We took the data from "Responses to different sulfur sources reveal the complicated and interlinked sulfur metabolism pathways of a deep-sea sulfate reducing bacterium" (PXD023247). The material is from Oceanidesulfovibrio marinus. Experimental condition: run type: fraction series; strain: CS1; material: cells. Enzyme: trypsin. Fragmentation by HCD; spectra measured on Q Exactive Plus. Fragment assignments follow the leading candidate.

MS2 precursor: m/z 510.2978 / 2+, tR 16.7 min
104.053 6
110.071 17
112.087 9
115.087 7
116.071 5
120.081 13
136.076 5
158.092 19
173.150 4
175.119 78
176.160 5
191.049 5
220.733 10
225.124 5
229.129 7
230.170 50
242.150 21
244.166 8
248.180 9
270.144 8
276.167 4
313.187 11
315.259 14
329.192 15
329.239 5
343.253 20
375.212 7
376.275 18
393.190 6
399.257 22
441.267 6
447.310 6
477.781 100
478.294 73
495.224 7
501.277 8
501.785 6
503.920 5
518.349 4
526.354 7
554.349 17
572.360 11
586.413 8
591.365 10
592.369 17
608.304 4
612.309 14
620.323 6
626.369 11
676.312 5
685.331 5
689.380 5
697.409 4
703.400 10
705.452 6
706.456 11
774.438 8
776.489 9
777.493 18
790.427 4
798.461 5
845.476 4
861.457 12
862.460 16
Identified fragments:
175.119: y1
689.380: y7
572.360: b4
703.400: b5
774.438: b6
845.476: b7
158.092: y1-NH3
229.129: y2-NH3
554.349: b4-H2O
501.785: p-NH3^2+
104.053: Imm-M
112.087: Imm-R-NH3
230.170: intact tag
Leading candidate: [TMT6plex]-TAVAMAAR (confidence 98%)
Elemental formula: C40[13C]4H79N12[15N]O12S | Calculated mass: 1018.5796 Da | Error: +1.4 ppm | Matched intensity: 27% | Bond coverage: 5 of 7 | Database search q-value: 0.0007 | Residues whose order the peaks leave open: A2-A4